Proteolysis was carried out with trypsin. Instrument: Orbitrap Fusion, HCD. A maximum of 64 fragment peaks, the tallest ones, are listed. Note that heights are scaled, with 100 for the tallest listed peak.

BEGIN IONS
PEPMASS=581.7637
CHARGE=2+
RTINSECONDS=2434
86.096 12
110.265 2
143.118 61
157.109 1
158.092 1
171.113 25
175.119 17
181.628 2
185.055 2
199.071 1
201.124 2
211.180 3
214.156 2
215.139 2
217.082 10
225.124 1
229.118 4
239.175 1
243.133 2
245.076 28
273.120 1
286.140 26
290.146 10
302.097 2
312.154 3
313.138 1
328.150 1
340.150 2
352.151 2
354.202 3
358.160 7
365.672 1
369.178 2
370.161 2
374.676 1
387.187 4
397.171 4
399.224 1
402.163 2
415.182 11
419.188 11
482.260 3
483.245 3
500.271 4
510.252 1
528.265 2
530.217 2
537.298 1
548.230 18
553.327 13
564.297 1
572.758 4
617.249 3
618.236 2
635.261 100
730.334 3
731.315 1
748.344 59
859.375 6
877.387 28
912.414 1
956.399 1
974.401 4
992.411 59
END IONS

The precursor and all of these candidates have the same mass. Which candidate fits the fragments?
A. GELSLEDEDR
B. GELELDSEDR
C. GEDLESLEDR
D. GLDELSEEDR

GLDELSEEDR, candidate D. The counts of b and y ions that match are 5 for A, 3 for B, 7 for C and 13 for D.

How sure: near certain
Peak labels: immonium L/I (86.096), a2 (143.118), y1-H2O (157.109), y1-NH3 (158.092), b2 (171.113), y1 (175.119), internal-SE-H2O (199.071), internal-LS (201.124), internal-EL-CO (215.139), internal-SE (217.082), internal-EL-H2O (225.124), internal-LD (229.118), internal-EL (243.133), internal-DE (245.076), y2-NH3 (273.120), b3 (286.140), y2 (290.146), internal-LDE-H2O (340.150), internal-LDE (358.160), y6-H2O++ (365.672), y6++ (374.676), a4 (387.187), b4-H2O (397.171), y3-NH3 (402.163), b4 (415.182), y3 (419.188), a5 (500.271), b5-H2O (510.252), b5 (528.265), y4-H2O (530.217), y4 (548.230), precursor-H2O++ (572.758), y5-H2O (617.249), y5-NH3 (618.236), y5 (635.261), y6-H2O (730.334), y6-NH3 (731.315), y6 (748.344), y7-H2O (859.375), y7 (877.387), y8-H2O (974.401), y8 (992.411)